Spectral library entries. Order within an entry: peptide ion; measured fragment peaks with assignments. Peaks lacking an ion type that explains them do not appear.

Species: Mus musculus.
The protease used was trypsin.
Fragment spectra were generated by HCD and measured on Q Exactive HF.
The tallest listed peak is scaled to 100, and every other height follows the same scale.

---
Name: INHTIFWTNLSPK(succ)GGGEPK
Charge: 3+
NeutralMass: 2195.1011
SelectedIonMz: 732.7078
moz: [110.07, 120.08, 129.10, 130.09, 147.11, 159.09, 183.11, 200.14, 201.12, 216.10, 226.15, 228.13, 244.17, 326.17, 334.15, 365.19, 435.22, 448.23, 466.24, 478.74, 487.25, 544.27, 561.31, 579.33, 626.28, 726.39, 772.38, 869.44, 912.46, 956.47, 1127.55]
h: [49, 67, 40, 11, 21, 67, 13, 22, 13, 17, 18, 42, 79, 19, 14, 13, 51, 13, 19, 12, 12, 50, 18, 22, 39, 21, 12, 100, 12, 44, 12]
ann: ["imm. H", "imm. F", "y1-H2O", "y1-NH3", "y1", "imm. W", "internal-LS-H2O", "a2", "internal-LS", "internal-TN", "y2-H2O", "b2", "y2", "internal-PK(succ)", "internal-FW", "b3", "y8^2+", "b4-H2O", "b4", "y9^2+", "y5", "y6", "b5-H2O", "b5", "internal-PK(succ)GGGE", "b6", "y7", "y8", "b7", "y9", "b9"]
Confidence: 90%

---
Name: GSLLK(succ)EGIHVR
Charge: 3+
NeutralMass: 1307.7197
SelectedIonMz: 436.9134
moz: [110.07, 112.09, 117.07, 145.06, 175.12, 206.13, 240.13, 258.15, 274.19, 346.70, 411.25, 460.75, 469.76, 526.30, 581.35, 692.38, 710.40, 938.50]
h: [71, 9, 33, 34, 100, 25, 50, 9, 28, 21, 57, 9, 24, 24, 74, 12, 95, 26]
ann: ["imm. H", "imm. R-NH3", "a2", "b2", "y1", "y3^2+", "b3-H2O", "b3", "y2", "y6-H2O^2+", "y3", "y7-H2O^2+", "y7^2+", "y8^2+", "y5", "y6-H2O", "y6", "y7"]
Confidence: 90%

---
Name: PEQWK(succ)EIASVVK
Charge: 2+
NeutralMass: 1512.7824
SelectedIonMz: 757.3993
moz: [101.07, 102.06, 129.10, 130.09, 147.11, 159.09, 199.11, 227.10, 246.18, 314.17, 345.25, 355.16, 432.28, 503.32, 541.24, 616.40, 745.45]
h: [27, 14, 96, 48, 100, 42, 95, 96, 62, 13, 12, 96, 27, 34, 14, 25, 40]
ann: ["imm. Q", "imm. E", "y1-H2O", "y1-NH3", "y1", "imm. W", "a2", "b2", "y2", "internal-EIA", "y3", "b3", "y4", "y5", "b4", "y6", "y7"]
Confidence: 90%